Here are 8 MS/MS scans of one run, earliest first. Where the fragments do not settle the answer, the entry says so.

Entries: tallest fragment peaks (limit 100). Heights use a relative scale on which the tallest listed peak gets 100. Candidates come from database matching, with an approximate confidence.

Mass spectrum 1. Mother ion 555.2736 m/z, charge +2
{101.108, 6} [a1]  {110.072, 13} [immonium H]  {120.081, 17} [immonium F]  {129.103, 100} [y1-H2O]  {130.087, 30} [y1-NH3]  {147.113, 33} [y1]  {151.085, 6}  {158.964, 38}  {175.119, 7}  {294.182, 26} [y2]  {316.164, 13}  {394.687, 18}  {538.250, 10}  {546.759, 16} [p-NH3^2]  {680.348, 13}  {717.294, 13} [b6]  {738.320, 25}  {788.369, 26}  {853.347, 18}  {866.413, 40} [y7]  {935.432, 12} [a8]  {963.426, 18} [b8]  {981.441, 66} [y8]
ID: KDGEQHVFK and a sodium ion in place of a proton (+21.982 Da), position not fixed by the fragments 90%

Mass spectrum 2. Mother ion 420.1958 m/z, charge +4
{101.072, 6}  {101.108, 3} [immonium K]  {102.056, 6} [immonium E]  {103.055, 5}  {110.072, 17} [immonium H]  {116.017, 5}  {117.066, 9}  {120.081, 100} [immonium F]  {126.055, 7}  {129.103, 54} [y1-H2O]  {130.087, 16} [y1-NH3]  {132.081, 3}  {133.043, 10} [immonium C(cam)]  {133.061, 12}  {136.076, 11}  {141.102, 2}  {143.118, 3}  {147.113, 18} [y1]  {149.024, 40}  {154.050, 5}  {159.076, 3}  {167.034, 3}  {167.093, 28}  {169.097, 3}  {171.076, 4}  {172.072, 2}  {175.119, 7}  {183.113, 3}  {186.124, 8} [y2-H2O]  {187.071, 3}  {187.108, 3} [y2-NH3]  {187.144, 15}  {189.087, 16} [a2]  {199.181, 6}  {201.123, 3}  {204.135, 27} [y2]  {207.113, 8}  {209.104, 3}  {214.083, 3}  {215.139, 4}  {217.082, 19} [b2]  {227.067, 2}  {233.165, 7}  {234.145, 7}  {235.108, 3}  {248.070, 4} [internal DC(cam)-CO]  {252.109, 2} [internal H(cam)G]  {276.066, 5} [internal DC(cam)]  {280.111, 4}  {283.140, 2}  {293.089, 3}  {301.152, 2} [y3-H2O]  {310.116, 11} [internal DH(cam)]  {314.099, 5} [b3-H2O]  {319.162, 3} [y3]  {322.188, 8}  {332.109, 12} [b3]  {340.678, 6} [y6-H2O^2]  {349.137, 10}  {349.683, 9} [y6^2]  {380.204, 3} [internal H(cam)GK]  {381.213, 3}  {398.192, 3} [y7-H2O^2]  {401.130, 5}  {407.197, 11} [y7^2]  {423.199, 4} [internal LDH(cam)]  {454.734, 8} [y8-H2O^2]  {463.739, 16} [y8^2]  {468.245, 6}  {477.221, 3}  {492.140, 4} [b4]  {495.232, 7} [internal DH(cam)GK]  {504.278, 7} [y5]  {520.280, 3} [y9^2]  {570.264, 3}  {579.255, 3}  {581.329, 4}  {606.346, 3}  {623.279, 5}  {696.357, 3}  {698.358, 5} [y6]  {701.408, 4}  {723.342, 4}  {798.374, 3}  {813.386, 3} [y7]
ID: SEDC(cam)FILDH(cam)GKDGK 65% or SEDC(cam)FILDHGK(cam)DGK 10% or none of these 25%
The fragments leave the site open.

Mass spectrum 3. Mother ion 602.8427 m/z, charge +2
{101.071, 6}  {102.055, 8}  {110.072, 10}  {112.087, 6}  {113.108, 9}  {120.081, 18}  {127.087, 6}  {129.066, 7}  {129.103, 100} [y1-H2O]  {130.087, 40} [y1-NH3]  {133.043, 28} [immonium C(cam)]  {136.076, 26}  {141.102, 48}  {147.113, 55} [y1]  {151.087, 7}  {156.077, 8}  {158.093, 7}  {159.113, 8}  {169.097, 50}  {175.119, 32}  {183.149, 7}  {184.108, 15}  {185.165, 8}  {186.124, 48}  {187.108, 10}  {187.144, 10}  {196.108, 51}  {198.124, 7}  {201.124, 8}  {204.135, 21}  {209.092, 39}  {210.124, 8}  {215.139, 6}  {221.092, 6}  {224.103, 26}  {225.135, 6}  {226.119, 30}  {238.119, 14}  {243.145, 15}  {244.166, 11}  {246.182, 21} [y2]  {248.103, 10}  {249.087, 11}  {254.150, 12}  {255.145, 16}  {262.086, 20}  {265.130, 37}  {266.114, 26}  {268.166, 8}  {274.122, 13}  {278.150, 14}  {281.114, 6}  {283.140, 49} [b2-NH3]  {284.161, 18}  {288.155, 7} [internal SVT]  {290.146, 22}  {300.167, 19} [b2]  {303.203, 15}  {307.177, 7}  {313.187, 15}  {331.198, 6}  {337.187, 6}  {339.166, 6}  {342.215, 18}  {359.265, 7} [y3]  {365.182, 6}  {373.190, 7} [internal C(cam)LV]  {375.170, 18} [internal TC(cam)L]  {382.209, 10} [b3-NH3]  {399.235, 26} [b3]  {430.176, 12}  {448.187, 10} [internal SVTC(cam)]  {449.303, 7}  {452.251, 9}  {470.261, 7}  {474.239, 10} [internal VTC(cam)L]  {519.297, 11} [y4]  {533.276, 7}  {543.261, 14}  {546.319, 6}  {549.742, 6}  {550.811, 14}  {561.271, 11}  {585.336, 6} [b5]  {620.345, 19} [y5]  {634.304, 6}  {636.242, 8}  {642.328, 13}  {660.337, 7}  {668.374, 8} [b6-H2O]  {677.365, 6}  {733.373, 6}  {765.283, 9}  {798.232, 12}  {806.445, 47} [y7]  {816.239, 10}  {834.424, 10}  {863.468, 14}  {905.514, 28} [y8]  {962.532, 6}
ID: (cam)-NKVSVTC(cam)LVK 45% or NK(cam)VSVTC(cam)LVK 25% or none of these 30%
The fragments leave the site open.

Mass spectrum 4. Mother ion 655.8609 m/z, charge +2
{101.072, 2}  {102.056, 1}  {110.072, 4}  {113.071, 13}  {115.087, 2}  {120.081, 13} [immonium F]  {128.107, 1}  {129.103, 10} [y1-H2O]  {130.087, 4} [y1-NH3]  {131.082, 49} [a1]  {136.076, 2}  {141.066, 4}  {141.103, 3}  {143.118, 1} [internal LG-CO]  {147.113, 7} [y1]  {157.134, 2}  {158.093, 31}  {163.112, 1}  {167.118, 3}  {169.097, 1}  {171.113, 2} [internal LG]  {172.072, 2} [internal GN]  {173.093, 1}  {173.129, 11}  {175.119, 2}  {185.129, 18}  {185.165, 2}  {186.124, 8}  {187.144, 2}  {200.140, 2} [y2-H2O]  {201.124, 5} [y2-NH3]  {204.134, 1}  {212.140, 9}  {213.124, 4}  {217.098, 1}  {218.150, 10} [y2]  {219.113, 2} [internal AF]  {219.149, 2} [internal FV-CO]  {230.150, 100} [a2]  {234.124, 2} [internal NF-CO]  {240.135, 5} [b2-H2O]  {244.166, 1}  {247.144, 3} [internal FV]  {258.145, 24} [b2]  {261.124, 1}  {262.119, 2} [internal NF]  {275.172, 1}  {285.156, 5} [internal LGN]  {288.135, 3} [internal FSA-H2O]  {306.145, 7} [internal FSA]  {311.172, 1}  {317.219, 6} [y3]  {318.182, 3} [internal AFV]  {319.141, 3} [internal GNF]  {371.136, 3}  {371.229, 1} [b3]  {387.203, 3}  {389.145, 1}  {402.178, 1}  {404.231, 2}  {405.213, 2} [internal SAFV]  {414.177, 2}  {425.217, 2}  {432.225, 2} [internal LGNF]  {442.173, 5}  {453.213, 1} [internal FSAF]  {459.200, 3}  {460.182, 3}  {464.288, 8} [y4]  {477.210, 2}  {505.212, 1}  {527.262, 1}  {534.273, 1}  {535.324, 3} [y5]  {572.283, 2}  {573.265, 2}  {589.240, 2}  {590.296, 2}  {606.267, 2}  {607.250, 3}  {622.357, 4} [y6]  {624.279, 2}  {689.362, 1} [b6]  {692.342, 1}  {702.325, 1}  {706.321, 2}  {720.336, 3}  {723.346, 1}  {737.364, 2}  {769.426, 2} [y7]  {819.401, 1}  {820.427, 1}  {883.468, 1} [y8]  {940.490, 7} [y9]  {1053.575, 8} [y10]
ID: (cam)-TVLGNFSAFVAK 75% or none of these 25%

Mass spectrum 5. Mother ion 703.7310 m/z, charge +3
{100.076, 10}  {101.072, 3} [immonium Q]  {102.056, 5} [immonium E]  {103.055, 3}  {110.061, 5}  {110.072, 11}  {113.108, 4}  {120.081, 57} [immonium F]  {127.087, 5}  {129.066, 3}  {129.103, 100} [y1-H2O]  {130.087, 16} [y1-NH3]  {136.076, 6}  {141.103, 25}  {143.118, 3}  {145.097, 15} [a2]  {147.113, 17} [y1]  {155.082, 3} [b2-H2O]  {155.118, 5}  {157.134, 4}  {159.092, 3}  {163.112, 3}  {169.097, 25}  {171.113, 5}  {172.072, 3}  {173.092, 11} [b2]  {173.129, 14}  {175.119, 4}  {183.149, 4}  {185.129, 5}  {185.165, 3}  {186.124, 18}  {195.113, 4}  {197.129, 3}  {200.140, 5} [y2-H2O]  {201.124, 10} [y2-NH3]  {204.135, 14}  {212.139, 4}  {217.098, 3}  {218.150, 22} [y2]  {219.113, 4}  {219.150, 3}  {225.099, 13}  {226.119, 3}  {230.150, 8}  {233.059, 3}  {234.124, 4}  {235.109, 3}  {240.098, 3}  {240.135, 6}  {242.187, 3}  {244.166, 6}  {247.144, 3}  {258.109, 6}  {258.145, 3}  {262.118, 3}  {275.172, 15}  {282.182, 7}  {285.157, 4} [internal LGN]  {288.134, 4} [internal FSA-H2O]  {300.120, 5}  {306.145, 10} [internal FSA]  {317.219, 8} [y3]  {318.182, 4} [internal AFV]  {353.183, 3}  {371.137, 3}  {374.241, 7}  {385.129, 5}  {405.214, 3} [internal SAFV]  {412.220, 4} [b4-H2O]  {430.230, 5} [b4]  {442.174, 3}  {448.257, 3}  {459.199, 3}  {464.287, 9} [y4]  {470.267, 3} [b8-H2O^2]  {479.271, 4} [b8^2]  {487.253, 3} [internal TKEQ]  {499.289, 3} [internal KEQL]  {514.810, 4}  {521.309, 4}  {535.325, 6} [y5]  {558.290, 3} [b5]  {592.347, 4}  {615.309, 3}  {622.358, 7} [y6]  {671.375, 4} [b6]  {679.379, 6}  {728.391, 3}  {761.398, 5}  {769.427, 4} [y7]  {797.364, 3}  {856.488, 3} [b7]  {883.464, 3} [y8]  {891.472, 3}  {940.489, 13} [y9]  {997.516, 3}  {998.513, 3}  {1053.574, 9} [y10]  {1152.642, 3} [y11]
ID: ATKEQLK(cam)TVLGNFSAFVAK 70% or none of these 30%

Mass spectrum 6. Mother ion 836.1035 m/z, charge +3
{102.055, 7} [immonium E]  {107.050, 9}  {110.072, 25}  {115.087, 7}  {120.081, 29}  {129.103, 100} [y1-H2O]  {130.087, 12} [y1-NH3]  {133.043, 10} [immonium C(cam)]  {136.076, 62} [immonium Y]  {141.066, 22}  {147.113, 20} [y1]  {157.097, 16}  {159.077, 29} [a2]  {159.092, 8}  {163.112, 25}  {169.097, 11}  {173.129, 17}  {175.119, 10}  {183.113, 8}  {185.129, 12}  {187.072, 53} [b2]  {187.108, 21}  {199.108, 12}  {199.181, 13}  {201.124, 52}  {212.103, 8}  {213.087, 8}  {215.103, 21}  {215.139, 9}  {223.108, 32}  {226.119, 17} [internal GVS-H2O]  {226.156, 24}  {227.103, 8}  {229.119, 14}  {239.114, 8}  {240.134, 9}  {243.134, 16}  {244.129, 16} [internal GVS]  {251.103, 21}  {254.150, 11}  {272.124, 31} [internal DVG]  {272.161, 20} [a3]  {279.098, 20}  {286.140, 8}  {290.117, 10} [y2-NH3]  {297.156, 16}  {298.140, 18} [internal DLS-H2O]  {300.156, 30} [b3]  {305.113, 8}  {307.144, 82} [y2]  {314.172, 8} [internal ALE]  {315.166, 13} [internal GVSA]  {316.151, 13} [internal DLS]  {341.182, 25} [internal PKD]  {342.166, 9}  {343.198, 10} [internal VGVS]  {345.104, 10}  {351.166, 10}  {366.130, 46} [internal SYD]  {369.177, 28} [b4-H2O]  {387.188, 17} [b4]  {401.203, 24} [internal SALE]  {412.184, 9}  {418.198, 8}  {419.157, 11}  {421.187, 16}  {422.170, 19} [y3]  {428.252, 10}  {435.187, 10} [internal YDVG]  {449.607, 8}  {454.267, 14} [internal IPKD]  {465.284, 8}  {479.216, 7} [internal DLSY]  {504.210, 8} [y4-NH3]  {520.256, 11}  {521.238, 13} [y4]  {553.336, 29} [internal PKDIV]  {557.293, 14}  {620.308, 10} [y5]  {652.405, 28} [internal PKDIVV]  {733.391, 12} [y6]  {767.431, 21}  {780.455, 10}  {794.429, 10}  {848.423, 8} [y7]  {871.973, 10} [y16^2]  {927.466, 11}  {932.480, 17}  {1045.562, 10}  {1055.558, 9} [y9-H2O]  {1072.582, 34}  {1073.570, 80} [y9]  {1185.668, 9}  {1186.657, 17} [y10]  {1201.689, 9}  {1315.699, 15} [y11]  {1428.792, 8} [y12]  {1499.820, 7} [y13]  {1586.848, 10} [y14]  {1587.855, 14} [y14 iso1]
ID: ADLSYDVGVSALEIPKDIVVN(deam)C(cam)K 90%
Molecular formula: C110H180N26O38S; Cleavages seen: 17 of 22; Order not fixed by the main ion series: A1-D2, Y5-V7, G8-V9, P15-K16

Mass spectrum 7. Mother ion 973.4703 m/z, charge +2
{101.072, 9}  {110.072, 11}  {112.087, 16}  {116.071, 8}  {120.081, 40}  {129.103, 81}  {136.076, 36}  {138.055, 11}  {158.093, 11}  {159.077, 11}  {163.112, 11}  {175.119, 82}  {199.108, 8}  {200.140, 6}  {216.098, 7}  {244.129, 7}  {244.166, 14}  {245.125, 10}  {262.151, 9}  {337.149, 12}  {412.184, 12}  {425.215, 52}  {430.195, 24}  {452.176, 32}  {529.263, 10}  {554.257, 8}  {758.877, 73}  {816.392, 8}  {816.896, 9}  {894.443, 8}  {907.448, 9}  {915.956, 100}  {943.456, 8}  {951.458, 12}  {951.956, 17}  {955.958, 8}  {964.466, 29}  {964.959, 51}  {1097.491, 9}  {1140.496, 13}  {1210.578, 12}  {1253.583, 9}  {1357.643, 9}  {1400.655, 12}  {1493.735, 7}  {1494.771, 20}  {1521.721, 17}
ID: no peptide assigned

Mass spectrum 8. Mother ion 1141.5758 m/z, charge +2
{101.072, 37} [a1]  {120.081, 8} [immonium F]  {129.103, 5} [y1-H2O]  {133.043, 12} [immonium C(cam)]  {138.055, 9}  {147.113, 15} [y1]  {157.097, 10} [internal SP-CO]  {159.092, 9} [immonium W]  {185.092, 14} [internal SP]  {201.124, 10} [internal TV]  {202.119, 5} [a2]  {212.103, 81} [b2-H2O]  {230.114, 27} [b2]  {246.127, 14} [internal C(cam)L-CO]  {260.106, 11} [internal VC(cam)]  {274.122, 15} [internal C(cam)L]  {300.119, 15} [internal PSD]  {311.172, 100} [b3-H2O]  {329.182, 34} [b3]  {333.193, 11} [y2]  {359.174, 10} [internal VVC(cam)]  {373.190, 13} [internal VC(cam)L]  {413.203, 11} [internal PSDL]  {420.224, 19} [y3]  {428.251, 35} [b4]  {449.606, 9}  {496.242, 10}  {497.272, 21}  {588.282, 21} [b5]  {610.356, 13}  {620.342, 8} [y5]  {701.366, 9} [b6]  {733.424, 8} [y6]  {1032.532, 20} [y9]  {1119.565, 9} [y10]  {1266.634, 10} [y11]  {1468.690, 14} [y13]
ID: (cam)-ATVVC(cam)LISDFSPSDLTVSWK 75% or none of these 25%

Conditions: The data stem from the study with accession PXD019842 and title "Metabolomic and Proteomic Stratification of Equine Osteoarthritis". The sample was taken from Equus caballus. Sample details: material: synovial fluid; extract: native (no depletion). Digestion enzyme: trypsin. Run on Q Exactive.